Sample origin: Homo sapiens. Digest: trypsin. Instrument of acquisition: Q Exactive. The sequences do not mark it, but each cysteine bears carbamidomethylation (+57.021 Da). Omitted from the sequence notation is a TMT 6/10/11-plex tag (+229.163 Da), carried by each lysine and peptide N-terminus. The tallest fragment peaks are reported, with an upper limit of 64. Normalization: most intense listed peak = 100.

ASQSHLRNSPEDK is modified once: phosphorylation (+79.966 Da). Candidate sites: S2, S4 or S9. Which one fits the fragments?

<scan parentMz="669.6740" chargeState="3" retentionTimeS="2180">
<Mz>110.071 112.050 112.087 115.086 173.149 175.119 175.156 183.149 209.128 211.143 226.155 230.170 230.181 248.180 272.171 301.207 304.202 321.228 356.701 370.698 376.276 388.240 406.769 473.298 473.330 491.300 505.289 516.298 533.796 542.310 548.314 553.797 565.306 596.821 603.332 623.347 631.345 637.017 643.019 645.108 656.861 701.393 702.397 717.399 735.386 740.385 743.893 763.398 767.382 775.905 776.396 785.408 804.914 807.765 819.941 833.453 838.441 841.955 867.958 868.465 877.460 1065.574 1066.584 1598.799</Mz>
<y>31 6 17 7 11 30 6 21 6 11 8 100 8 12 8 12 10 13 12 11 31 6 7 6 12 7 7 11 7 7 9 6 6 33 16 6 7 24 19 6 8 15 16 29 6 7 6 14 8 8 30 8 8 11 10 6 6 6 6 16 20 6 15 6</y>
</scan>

It is S9, and not S4, that fits b(5)++ at 370.698, b(4)+ at 603.332 and b(5)+ at 740.385. The signal assigned to b(5)++ at 370.698, b(3)+ at 516.298 and b(4)+ at 603.332 is compatible with S9 and not with S2. The peptide is ASQSHLRNS[+79.9663]PEDK; the site is S9.

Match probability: 0.99
Assigned peaks:
110.071,immonium H
112.087,immonium R-NH3
230.170,tag ion
301.207,b(1)+
370.698,b(5)++
376.276,y(1)+
388.240,b(2)+
473.298,y(2)-H2O+
491.300,y(2)+
505.289,b(7)++
516.298,b(3)+
553.797,b(8)-NH3++
596.821,b(9)-H3PO4++
603.332,b(4)+
637.017,parent-H3PO4+++
717.399,y(4)+
740.385,b(5)+
767.382,b(12)-H3PO4++
804.914,y(12)-H3PO4++